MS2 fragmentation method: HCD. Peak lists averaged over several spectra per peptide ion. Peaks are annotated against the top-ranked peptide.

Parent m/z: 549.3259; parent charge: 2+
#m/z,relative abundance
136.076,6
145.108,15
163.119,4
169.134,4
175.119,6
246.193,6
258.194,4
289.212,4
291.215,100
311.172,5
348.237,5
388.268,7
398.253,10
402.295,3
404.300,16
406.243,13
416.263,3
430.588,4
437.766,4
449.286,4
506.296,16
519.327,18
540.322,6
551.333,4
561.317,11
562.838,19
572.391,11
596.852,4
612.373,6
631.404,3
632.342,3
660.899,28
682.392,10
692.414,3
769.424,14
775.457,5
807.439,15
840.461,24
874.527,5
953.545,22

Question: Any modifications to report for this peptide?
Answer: Yep: an iTRAQ 4-plex tag on the N-terminus and an iTRAQ 4-plex tag on K7.

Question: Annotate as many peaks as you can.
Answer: imm(Y) = 136.08; whole tag = 145.11; b1 = 258.19; y1 = 291.22; a3 = 388.27; b3-H2O = 398.25; y2 = 406.24; b3 = 416.26; y3 = 519.33; p-H2O++ = 540.32; b4-H2O = 561.32; y4 = 682.39; b5 = 692.41; y5 = 769.42; b6 = 807.44; y6 = 840.46

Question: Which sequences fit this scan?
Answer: (itraq4)-LASYLDK(itraq4) (prob. 99%)

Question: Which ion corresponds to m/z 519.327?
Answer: The identity of the m/z 519.327 peak is y3: the last 3 residues (LDK), charge 1+.

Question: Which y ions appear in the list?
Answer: y1, y2, y3, y4, y5 and y6.